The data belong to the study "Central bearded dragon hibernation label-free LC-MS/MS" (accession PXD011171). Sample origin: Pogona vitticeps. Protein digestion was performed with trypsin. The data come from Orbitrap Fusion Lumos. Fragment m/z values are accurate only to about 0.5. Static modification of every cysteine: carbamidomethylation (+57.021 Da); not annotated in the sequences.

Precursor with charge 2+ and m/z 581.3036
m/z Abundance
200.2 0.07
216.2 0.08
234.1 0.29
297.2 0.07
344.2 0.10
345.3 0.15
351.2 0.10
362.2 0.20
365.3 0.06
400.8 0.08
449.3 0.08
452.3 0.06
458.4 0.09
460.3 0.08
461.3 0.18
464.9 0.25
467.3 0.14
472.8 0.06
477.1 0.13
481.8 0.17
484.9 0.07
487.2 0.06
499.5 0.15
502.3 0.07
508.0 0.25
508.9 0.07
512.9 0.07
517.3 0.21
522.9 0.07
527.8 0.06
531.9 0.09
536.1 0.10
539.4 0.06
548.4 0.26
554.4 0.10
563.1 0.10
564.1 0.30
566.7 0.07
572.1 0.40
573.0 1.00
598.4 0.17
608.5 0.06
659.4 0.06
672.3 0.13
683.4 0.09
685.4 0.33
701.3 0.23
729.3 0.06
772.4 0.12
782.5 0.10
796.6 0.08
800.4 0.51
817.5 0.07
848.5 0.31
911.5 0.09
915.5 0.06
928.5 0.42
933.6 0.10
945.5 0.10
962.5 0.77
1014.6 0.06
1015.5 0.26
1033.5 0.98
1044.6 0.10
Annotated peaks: y2 +SK (234.1), y3 +Q (362.2), y4 +V (461.3), y5 +H (598.4), y6 +S (685.4), y7 +Y (848.5), y8 +N (962.5), y8++ (481.8), y9 +A (1033.5), y9++ (517.3), b2 +KA (200.2), b6 (701.3), b6++ (351.2), b7 +V (800.4), b7++ (400.8), b8 +Q (928.5), b8++ (464.9), b9 +S (1015.5), y2-H2O (216.2), y3-H2O (344.2), y3-NH3 (345.3), y8-H2O++ (472.8), b3-NH3 (297.2), b4-NH3 (460.3), b6-H2O (683.4), b7-H2O (782.5), b8-NH3 (911.5), a4 (449.3), a7 (772.4), parent-H2O++ (572.1)
Match: KANYSHVQSK
Posterior probability: 0.99
PTMs: none
Elemental formula: C50H80N16O16
Precursor mass error: -1.0 ppm
Matched intensity: 62%
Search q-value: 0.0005
Protein match: Microtubule-associated protein (LOC110082539, A0ABM5GME4)
Organism: Pogona vitticeps
Neutral mass: 1160.593 Da